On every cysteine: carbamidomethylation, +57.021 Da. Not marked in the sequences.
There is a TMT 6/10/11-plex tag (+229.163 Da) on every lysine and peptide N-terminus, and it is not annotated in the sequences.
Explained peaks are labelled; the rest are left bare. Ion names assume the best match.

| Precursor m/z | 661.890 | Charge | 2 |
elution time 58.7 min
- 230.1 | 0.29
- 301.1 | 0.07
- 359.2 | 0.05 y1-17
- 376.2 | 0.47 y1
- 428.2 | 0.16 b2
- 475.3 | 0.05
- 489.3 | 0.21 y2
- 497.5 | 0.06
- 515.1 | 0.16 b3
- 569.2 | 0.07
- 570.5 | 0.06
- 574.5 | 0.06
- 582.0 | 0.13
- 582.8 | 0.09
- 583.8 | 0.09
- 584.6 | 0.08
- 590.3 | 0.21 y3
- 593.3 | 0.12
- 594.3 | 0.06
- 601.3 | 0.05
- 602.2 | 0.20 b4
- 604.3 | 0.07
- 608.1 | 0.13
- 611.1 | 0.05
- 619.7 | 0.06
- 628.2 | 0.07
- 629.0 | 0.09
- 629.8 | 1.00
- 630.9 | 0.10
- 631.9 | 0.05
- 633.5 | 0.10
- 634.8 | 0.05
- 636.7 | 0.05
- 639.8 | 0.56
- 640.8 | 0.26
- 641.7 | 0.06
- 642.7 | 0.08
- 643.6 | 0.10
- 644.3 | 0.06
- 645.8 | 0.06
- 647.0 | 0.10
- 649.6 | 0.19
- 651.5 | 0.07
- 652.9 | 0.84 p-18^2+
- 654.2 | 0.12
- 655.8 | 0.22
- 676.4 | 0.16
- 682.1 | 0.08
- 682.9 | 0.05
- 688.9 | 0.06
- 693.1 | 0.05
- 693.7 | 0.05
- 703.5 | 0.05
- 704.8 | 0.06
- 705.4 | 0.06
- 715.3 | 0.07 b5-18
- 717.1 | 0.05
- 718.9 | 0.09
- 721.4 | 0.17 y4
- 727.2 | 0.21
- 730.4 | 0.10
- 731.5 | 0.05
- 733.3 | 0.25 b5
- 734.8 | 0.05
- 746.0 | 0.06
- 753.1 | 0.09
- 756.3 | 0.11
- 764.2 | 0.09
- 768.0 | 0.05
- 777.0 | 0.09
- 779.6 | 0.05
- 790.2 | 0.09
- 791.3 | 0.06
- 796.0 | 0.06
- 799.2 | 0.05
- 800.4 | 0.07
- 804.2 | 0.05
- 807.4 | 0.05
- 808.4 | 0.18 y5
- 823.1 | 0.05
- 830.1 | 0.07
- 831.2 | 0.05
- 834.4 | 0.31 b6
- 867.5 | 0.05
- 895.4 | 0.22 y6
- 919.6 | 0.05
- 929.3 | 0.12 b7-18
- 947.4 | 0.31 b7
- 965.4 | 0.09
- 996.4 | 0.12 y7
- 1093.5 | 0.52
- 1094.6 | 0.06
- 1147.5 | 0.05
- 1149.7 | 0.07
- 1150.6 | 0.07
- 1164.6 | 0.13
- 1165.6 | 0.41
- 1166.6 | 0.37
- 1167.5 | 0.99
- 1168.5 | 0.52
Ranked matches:
#1 PTSSMTIK (99%)
Modified residues: only the fixed ones
Formula: C52[13C]8H105N11[15N]2O17S
Matched intensity: 28%
Protein match: Tumor susceptibility gene 101 protein (TSG101, Q99816)
Location: 91-98
Residues the ladder does not order: none

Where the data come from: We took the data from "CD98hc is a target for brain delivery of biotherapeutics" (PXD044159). The sample derives from Homo sapiens. Proteolysis was carried out with trypsin. Spectra were recorded on Orbitrap Fusion using CID fragmentation. Fragment tolerance: 0.5 m/z.